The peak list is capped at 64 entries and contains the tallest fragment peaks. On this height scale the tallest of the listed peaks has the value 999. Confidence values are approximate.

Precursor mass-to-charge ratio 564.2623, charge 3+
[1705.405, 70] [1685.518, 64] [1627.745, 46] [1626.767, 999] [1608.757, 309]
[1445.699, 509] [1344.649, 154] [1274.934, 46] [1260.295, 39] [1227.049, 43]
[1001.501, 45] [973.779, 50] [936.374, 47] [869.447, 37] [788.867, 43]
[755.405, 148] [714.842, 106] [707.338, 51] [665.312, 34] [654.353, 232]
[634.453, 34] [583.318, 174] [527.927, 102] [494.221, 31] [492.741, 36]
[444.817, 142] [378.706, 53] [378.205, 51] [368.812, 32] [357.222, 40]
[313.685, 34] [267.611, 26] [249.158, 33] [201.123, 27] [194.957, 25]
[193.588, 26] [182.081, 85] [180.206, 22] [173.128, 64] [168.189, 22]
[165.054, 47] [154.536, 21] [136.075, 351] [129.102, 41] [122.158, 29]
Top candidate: SIRPEATNDKYSM(ox)Y
Confidence: confident
Runners-up: none in contention
Theoretical neutral mass: 1689.7668 Da | Matched intensity: 43% | Backbone bonds with an ion: 8 of 13 | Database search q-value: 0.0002 | Neutral mass: 1689.765 Da | Order taken from the database: S1-I2, P4-E5, K10-M13
Marked peaks: 136.075 is immonium Y; 173.128 is a2; 182.081 is y1; 201.123 is b2; 357.222 is b3; 378.205 is b7^2; 492.741 is b9^2; 494.221 is int(DKYS); 583.318 is b5; 654.353 is b6; 755.405 is b7; 869.447 is b8; 936.374 is y7; 1344.649 is b12-18; 1445.699 is b13-64

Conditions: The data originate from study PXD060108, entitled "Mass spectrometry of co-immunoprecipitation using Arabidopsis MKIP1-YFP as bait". Biological source: Arabidopsis thaliana. Recorded for this sample: strain: Col-0; extract: anti-YFP co-immunoprecipitate. The digestion used trypsin. Which instrument? Q Exactive. Fragments with a clear isotope pattern were recalculated as singly charged ions.